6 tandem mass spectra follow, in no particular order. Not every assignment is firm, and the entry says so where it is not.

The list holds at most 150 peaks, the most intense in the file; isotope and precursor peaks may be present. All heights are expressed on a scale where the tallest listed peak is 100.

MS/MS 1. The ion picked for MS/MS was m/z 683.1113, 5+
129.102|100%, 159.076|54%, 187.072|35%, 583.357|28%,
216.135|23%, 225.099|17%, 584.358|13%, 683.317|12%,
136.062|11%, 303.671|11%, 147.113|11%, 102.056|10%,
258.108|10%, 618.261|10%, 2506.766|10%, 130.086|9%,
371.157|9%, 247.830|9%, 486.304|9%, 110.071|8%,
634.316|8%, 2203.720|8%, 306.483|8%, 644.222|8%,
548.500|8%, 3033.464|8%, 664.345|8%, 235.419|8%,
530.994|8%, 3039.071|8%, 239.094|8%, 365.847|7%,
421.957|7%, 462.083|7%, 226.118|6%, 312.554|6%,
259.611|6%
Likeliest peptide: none found

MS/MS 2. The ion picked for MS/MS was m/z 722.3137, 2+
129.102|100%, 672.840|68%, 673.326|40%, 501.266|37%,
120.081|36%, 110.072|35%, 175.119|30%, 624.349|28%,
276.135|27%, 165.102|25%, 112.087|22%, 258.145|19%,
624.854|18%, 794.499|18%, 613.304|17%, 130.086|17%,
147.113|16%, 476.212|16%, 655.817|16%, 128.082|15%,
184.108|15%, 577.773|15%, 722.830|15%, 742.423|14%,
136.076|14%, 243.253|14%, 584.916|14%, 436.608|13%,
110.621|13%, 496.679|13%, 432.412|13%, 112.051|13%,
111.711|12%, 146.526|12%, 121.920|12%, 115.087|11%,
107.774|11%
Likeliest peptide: not identified

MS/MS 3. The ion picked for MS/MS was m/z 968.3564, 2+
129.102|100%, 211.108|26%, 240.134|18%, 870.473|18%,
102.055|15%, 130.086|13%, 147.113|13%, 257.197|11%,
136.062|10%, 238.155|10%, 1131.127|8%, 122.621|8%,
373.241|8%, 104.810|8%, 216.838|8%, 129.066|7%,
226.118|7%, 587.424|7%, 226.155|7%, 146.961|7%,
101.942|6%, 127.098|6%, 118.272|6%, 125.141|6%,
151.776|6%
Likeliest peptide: none found

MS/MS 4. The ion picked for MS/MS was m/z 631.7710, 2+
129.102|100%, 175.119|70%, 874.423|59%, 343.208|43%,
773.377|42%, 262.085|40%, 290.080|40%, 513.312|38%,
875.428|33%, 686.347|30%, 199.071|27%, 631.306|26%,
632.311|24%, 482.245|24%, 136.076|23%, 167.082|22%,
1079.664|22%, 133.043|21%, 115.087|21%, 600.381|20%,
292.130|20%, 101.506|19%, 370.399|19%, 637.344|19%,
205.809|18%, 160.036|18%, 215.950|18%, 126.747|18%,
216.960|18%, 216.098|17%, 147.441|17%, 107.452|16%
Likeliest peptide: no confident match

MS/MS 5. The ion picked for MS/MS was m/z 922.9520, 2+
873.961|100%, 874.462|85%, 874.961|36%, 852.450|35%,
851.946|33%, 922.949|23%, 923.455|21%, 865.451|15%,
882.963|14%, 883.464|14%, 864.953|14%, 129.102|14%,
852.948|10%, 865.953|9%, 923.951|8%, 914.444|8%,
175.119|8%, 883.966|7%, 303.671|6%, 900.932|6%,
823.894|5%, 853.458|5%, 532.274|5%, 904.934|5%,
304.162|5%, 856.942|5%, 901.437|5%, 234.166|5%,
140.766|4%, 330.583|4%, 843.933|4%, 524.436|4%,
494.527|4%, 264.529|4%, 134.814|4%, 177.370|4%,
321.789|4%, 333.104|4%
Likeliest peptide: no reliable match

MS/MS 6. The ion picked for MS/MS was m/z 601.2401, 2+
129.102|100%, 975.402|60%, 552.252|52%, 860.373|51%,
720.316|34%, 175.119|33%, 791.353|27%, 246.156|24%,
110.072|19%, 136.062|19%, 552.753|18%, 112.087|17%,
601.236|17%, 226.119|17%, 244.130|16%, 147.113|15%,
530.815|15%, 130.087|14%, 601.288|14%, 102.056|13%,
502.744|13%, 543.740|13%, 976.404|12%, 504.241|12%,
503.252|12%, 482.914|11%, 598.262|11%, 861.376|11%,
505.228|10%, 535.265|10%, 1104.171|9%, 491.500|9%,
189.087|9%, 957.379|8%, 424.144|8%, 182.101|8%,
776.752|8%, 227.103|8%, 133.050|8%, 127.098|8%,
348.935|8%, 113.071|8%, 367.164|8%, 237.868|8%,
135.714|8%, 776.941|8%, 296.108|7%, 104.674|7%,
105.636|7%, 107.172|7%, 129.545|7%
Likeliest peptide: not identified

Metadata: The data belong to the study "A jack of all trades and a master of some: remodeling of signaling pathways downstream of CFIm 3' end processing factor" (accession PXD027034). The sample is from Homo sapiens. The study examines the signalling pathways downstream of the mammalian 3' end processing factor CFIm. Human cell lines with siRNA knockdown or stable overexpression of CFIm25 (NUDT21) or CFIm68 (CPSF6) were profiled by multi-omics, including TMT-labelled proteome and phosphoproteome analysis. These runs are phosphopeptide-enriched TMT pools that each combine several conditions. Instrument | Q Exactive HF.